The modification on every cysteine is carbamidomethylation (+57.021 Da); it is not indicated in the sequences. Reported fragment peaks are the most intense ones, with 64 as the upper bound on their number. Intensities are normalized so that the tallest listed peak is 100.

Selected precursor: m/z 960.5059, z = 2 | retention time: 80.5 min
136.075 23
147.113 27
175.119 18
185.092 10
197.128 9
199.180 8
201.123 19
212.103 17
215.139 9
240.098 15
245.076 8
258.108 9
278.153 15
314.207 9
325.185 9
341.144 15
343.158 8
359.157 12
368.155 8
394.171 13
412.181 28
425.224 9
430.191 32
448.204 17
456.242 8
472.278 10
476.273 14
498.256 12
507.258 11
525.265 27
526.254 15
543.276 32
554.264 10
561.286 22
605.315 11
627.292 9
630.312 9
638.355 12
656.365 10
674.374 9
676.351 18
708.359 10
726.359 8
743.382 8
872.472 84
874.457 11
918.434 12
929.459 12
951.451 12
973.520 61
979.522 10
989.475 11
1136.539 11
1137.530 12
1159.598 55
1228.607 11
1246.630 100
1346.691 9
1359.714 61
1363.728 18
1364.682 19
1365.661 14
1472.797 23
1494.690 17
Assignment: SSTTALLSWTPVAEETVK
Probability correct: 0.99
Calculated monoisotopic mass: 1918.9888 Da; Error: +4.4 ppm; Matched intensity: 55%; Bonds covered: 10 of 17; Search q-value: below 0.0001; Observed mass: 1918.997 Da; Stretches of unproven order: S1-A5, P11-V12, E15-V17
Matched peaks: 1246.63 [y11] | 872.47 [y8] | 1359.71 [y12] | 973.52 [y9] | 1159.60 [y10] | 430.19 [b5-H2O] | 543.28 [b6-H2O] | 147.11 [y1] | 1472.80 [y13] | 561.29 [b6] | 201.12 [int(LS)] | 676.35 [y6] | 448.20 [b5] | 526.25 [int(PVAEE)] | 476.27 [y4] | 359.16 [b4-H2O] | 605.32 [y5] | 656.37 [b7-H2O] | 258.11 [b3-H2O] | 197.13 [int(PV)] | 674.37 [b7] | 314.21 [int(LLS)]

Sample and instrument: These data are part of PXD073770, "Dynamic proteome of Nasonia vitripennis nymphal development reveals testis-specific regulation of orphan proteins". The sample analysed here came from Nasonia vitripennis. enzyme=trypsin. Instrument of acquisition: Q Exactive HF.